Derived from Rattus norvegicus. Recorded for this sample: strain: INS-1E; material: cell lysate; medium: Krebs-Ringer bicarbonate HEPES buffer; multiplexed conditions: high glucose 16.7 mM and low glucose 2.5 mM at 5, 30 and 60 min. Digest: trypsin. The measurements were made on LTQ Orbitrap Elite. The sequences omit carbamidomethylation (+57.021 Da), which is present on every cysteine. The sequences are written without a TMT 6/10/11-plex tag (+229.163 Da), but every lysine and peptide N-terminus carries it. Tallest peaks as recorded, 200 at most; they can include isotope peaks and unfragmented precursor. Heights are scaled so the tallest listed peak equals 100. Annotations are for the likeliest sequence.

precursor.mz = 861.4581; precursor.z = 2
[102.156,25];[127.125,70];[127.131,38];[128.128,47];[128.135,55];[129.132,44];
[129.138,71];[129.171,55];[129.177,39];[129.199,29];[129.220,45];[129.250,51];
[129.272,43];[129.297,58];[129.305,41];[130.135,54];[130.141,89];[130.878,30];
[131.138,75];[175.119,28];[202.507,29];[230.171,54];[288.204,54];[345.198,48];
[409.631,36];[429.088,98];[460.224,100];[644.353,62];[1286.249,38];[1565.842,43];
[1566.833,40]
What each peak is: b2 = 460.22 | reporter ion = 130.14 | reporter ion = 131.14 | reporter ion = 129.14 | reporter ion = 127.13 | b4 = 644.35 | reporter ion = 128.14 | reporter ion = 130.14 | whole tag = 230.17 | y2 = 288.20 | b1 = 345.20 | reporter ion = 128.13 | reporter ion = 129.13 | reporter ion = 127.13 | y1 = 175.12
Best candidate: DDLALFCLQELR
Probability: 90%
Modifications: only the fixed ones; Formula: C73[13C]4H125N18[15N]O23S; Monoisotopic mass: 1720.9021 Da; Error: -0.3 ppm; Share of listed intensity explained: 56%; Cleavages seen: 5 of 11; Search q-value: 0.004; Taxon: Rattus norvegicus; Observed mass: 1720.902 Da; Stretches of unproven order: L3-A4, L5-E10